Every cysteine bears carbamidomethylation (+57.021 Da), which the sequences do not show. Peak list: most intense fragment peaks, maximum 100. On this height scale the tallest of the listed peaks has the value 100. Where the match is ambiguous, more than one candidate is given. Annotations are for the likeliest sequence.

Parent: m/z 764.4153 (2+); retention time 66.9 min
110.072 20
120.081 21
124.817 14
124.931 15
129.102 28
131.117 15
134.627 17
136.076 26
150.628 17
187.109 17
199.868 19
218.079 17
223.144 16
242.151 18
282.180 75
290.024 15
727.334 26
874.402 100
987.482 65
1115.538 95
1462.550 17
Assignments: y6 at 727.334 | y7 +F at 874.402 | y8 +L at 987.482 | y9 +Q at 1115.538 | b2 +VS at 187.109 | b3-18 at 282.180 | internal IQ at 242.151 | F immonium at 120.081 | Y immonium at 136.076
First choice: VSIIQLFTNSSYR
Estimated probability: 90%
Modifications: none; Molecular formula: C69H110N18O21; Calculated mass: 1526.8093 Da; Error: +4.4 ppm; Bonds covered: 5 of 12; From protein: Solute carrier family 2, facilitated glucose transporter member 2 (SLC2A2, P11168); Residues the ladder does not order: V1-S2, T8-R13

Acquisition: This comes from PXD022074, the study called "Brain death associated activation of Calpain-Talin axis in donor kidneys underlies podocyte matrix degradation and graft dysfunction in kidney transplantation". The material is from Homo sapiens. Conditions of this sample: run type: fraction series; material: kidney cortex biopsy, pooled; fraction: gel slice 05. For digestion, trypsin was used. The instrument used was Q Exactive HF.